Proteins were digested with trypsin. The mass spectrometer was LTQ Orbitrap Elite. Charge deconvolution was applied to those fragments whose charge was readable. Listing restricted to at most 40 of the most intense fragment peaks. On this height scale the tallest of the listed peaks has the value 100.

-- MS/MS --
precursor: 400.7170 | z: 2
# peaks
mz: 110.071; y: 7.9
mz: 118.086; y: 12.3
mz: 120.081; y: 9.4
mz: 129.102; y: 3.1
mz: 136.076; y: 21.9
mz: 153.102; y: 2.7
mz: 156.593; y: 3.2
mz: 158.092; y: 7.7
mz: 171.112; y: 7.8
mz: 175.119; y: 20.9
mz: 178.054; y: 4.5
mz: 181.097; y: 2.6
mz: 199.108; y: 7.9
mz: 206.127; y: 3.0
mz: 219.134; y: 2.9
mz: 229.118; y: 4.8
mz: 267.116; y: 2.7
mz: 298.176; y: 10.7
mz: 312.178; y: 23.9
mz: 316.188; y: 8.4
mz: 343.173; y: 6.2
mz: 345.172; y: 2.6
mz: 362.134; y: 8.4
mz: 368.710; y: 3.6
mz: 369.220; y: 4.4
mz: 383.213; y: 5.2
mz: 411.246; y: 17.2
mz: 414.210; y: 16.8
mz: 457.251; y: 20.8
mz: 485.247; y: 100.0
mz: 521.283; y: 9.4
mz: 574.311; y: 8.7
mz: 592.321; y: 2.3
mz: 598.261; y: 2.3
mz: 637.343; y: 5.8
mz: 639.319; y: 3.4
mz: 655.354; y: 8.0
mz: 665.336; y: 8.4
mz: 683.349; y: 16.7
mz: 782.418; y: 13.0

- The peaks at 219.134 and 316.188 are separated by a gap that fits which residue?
  Between the peaks lies a gap of 97.054, matching proline (P), for which the residue mass is 97.053.

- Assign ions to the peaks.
  m/z 118.086: y1
m/z 219.134: y2
m/z 316.188: y3
m/z 343.173: b3
m/z 414.210: b4
m/z 485.247: b5
m/z 683.349: b7
m/z 298.176: y3-H2O
m/z 665.336: b7-H2O
m/z 457.251: a5
m/z 655.354: a7
m/z 171.112: internal-PT-CO
m/z 181.097: internal-PT-H2O
m/z 199.108: internal-PT

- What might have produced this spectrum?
  RADAAPTV
Confidence: near certain, 99%